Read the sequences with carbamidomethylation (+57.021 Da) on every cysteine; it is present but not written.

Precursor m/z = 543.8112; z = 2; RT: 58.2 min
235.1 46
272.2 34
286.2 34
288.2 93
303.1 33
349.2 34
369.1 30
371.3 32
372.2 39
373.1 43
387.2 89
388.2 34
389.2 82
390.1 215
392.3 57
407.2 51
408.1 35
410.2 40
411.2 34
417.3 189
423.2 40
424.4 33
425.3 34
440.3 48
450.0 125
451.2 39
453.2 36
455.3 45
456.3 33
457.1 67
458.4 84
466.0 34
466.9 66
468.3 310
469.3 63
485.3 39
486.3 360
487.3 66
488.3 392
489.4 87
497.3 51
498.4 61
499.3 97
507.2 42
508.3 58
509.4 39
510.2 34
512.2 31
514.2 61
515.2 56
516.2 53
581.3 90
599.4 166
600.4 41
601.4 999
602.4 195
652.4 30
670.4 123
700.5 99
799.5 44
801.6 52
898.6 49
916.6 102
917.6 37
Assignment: SLADVLAELR, 99%
Modifications: none
Formula: C47H83N13O16
Error: -0.2 ppm
Bond coverage: 6 of 9
Residues whose order the peaks leave open: S1-A3, L9-R10
What each peak is: 288.2 y2; 417.3 y3; 488.3 y4; 601.4 y5; 700.5 y6; 272.2 b3; 387.2 b4; 486.3 b5; 599.4 b6; 670.4 b7; 799.5 b8; 468.3 b5-H2O; 581.3 b6-H2O; 652.4 b7-H2O; 469.3 b5-H2O isotope; 487.3 b5 isotope; 489.4 y4 isotope; 600.4 b6 isotope; 602.4 y5 isotope

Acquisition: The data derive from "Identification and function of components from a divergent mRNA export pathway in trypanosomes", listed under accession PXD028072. The biological source of the sample is Trypanosoma cruzi Dm28c. Experimental condition: strain: Dm28c; genotype: wild type. Proteins were subjected to digestion with trypsin. Instrument: LTQ Orbitrap XL ETD. Fragment masses are of low resolution, good to about 0.5 m/z.